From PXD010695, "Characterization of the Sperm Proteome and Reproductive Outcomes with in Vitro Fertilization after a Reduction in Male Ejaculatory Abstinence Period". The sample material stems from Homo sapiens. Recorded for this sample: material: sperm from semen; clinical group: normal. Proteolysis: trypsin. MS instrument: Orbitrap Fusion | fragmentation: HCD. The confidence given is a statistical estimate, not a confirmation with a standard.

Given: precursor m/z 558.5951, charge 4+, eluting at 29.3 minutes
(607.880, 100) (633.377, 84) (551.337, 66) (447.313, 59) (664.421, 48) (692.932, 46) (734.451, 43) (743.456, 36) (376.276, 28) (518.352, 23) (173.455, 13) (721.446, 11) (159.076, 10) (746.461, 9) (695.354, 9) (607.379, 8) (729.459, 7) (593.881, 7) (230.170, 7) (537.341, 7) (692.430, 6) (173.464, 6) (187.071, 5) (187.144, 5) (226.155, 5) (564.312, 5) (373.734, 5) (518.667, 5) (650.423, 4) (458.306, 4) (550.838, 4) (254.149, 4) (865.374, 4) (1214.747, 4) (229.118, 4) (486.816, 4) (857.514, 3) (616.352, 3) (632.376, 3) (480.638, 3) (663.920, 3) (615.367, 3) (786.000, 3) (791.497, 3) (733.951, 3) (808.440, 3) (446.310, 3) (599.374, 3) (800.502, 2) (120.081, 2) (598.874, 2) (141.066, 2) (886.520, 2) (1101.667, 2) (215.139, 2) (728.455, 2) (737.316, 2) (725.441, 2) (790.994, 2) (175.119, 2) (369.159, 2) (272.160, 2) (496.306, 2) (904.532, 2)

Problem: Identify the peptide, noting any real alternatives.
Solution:
1) (tmt)-K(tmt)QSLGELIGTLN(deam)AAK(tmt) (99%)

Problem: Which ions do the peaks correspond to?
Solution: GT-H2O internal 141.066, GT internal 159.076, GE internal 187.071, TL-CO internal 187.144, TL internal 215.139, LN(deam) internal 229.118, intact tag 230.170, IGT-H2O internal 254.149, IGT internal 272.160, y5++ 373.734, y1 376.276, y2 447.313, b4++ 458.306, b5++ 486.816, y3 518.352, b6++ 551.337, b7-H2O++ 598.874, b7-H2O++ isotope 599.374, b7++ 607.880, y4-H2O 615.367, y4-NH3 616.352, y4 633.377, b8++ 664.421, b9++ 692.932, b10-H2O++ 734.451, b10++ 743.456, y5 746.461, b11-H2O++ 790.994, b11-H2O++ isotope 791.497, b12++ 857.514, y7-H2O 886.520, y7 904.532, b6 1101.667, b7 1214.747

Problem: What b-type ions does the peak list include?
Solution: b4, b5, b6, b7, b8, b9, b10 and b12.